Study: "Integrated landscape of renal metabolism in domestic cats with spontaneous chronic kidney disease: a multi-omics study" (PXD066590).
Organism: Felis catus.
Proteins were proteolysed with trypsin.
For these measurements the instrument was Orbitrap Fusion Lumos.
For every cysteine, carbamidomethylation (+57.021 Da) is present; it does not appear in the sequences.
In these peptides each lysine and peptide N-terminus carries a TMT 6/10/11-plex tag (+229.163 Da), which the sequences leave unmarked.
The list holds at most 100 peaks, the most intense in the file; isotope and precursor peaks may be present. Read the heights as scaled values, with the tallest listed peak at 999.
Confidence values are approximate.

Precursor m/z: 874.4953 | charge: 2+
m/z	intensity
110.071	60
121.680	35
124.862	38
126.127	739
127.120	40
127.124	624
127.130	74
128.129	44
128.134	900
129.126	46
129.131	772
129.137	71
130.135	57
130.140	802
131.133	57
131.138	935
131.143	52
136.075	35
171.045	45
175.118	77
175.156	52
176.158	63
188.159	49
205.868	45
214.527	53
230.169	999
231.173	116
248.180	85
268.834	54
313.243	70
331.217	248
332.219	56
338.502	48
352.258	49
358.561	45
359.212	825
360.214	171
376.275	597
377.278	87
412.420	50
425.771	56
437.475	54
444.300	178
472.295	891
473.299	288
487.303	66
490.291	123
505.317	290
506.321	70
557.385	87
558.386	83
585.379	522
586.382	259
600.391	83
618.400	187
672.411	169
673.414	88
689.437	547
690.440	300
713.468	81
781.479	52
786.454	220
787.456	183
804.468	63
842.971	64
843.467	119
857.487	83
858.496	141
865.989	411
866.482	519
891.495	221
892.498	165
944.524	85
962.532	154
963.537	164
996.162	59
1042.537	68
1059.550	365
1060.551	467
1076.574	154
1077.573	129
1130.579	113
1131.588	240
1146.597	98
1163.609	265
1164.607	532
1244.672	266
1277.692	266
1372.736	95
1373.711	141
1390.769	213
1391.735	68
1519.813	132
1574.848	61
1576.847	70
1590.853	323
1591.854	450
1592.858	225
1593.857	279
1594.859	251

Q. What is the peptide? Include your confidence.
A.
1. ELISNASDALEK | secure, 99%

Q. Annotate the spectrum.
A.
126.127	reporter
127.120	reporter
127.124	reporter
127.130	reporter
128.129	reporter
128.134	reporter
129.126	reporter
129.131	reporter
129.137	reporter
130.135	reporter
130.140	reporter
131.133	reporter
131.138	reporter
131.143	reporter
230.169	cleaved tag
231.173	cleaved tag isotope
331.217	a1
332.219	a1 isotope
359.212	b1
360.214	b1 isotope
376.275	y1
377.278	y1 isotope
444.300	a2
472.295	b2
473.299	b2 isotope
487.303	y2-H2O
505.317	y2
506.321	y2 isotope
557.385	a3
585.379	b3
586.382	b3 isotope
600.391	y3-H2O
618.400	y3
672.411	b4
673.414	b4 isotope
689.437	y4
690.440	y4 isotope
786.454	b5
787.456	b5 isotope
804.468	y5
857.487	b6
891.495	y6
892.498	y6 isotope
944.524	b7
962.532	y7
963.537	y7 isotope
1059.550	b8
1060.551	b8 isotope
1076.574	y8
1077.573	y8 isotope
1130.579	b9
1163.609	y9

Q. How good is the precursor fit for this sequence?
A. Theory gives m/z 874.4957; the error is then -0.5 ppm.

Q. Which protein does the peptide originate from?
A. Histidine kinase/HSP90-like ATPase domain-containing protein (TRAP1, A0ABI7WSF0), residues 129 to 140.